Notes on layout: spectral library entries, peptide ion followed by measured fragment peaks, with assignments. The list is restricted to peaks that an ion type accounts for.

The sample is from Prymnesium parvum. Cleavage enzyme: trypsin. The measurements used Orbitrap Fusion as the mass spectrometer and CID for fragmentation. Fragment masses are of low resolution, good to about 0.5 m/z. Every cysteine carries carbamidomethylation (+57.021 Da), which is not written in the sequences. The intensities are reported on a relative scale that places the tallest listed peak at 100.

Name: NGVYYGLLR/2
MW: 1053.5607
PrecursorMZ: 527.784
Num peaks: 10
175.11 15 y1
271.18 66 b3
288.18 10 y2
401.20 28 y3
434.26 16 b4
442.34 9 y7++
458.31 15 y4
518.73 100 precursor-H2O++
621.47 29 y5
784.43 78 y6
Confidence: 99%

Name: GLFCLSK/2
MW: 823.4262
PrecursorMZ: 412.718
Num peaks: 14
120.07 2 imm(F)
143.16 28 a2
147.14 3 y1
171.07 25 b2
234.22 9 y2
318.14 6 b3
327.67 15 y5++
347.24 3 y3
403.75 8 precursor-H2O++
478.34 6 b4
507.29 13 y4
591.34 8 b5
654.45 100 y5
678.37 5 b6
Confidence: 99%

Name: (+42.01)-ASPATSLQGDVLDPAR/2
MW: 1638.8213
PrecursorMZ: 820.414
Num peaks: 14
343.17 87 y3
458.16 96 y4
571.23 24 y5
652.38 19 b7-H2O or y6-H2O
670.48 26 y6 or b7
720.40 21 y14++
780.48 23 b8-H2O
811.47 55 precursor-H2O++
842.60 28 y8
970.55 58 y9
971.57 19 y9 M+1
1069.50 62 b11
1182.64 100 b12
1297.60 16 b13
Confidence: 99%

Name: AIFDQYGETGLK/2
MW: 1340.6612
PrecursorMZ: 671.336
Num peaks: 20
317.28 12 y3
332.22 13 b3
401.20 28 y4-NH3
418.31 24 y4
447.19 18 b4
570.36 14 y10-H2O++
575.25 18 b5
579.23 100 y10++
604.36 76 y6
662.38 51 precursor-H2O++
710.45 17 a6
738.36 40 b6
767.47 70 y7
895.46 29 y8
997.51 67 a9
1010.55 50 y9
1025.51 15 b9
1157.61 92 y10
1158.52 11 y10 M+1
1195.59 26 b11
Confidence: 99%

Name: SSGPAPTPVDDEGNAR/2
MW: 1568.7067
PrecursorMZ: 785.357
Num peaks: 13
246.22 21 y2
382.12 37 b5-H2O
400.17 35 b5
417.06 28 y4
546.12 18 y5
580.45 46 b7-H2O
585.76 37 y11++
598.30 74 b7
661.49 54 y6
695.33 18 b8
698.23 69 y14++
972.52 100 y9
1170.43 84 y11
Confidence: 99%

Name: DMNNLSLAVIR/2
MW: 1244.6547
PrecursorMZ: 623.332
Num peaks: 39
219.10 5 a2
229.11 3 b2-H2O
247.17 5 b2
288.26 35 y2
361.11 4 b3
387.32 28 y3
388.26 5 y3 M+1
457.13 5 b4-H2O
458.30 38 y4
459.35 5 y4 M+1
475.22 10 b4
476.16 3 b4 M+1
500.28 12 y9++
560.26 7 a5
571.38 35 y5
572.41 6 y5 M+1
588.30 58 b5
589.27 17 b5 M+1
614.81 36 precursor-H2O++
658.46 100 y6
659.38 30 y6 M+1
771.44 22 y7 or b7-NH3
788.40 4 b7
841.36 5 b8-H2O
842.41 5 b8-NH3
859.46 10 b8
860.34 3 b8 M+1
868.55 3 y8-NH3
885.61 7 y8
886.62 2 y8 M+1
940.51 4 b9-H2O
941.46 10 b9-NH3
958.52 15 b9
959.51 7 b9 M+1
999.62 11 y9
1000.56 6 y9 M+1
1054.54 3 b10-NH3
1071.56 8 b10
1072.72 4 b10 M+1
Confidence: 99%